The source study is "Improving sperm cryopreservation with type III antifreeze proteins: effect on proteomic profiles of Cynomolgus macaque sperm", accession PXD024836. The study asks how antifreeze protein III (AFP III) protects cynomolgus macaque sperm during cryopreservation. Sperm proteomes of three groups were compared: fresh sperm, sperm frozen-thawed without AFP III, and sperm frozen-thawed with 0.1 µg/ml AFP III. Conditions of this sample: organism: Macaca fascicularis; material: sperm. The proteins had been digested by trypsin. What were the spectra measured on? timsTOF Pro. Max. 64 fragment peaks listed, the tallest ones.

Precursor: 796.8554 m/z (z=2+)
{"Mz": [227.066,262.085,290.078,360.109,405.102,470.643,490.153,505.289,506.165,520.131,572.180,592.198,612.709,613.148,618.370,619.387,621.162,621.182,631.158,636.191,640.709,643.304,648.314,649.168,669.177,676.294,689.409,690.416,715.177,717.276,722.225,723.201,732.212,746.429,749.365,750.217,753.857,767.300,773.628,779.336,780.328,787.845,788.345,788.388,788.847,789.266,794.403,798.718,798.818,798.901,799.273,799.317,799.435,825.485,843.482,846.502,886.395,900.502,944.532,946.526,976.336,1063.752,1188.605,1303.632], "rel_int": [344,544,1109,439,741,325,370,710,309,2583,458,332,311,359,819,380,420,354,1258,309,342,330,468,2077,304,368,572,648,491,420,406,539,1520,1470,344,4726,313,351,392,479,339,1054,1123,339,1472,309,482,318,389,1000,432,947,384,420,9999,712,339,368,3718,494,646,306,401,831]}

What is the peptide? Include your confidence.
C[Carbamidomethyl]EDDETPGALSGLTK (99%)

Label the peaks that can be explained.
262.085 = a2 | 290.078 = b2 | 405.102 = b3 | 505.289 = y5 | 520.131 = b4 | 618.370 = y6 | 631.158 = b5-H2O | 643.304 = y13-H2O(2+) | 649.168 = b5 | 689.409 = y7 | 722.225 = a6 | 732.212 = b6-H2O | 746.429 = y8 | 750.217 = b6 | 787.845 = precursor-H2O(2+) | 788.345 = precursor-NH3(2+) | 788.847 = precursor-NH3(2+) 13C | 825.485 = y9-H2O | 843.482 = y9 | 944.532 = y10 | 1188.605 = y12 | 1303.632 = y13